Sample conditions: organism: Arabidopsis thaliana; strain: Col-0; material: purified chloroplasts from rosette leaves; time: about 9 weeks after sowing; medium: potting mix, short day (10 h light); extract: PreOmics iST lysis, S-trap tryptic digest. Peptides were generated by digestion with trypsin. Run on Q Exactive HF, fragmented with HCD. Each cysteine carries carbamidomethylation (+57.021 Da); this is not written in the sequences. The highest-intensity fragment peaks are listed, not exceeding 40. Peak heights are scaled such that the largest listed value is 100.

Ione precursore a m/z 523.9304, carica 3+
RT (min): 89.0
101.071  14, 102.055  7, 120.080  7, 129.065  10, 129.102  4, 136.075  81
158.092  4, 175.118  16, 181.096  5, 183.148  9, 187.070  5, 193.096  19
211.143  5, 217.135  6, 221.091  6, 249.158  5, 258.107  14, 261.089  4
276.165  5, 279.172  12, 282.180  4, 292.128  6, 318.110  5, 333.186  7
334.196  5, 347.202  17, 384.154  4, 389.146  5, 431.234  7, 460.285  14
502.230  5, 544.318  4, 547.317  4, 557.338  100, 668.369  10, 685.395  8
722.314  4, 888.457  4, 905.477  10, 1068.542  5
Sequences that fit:
- AGEMLYGYQPLATR, probability 99%
Molecular formula: C70H108N18O21S
Calculated monoisotopic mass: 1568.7657 Da
Mass error: +2.3 ppm
Matched intensity: 90%
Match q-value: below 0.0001
Stretches of unproven order: A1-G2
Fragment assignments: a2 (101.071), imm E (102.055), b2 (129.065), imm Y (136.075), y1-NH3 (158.092), y1 (175.118), int PL-CO (183.148), int GE (187.070), int YG-CO (193.096), int PL (211.143), int YG (221.091), b3 (258.107), int EM (261.089), y2 (276.165), y5²⁺ (279.172), int PLA (282.180), int YQ (292.128), int GEM (318.110), y6-H2O²⁺ (334.196), y3 (347.202), int YGY (384.154), b4 (389.146), y4 (460.285), b5 (502.230), y5 (557.338), y6-NH3 (668.369), y6 (685.395), b7 (722.314), y8-NH3 (888.457), y8 (905.477), y9 (1068.542)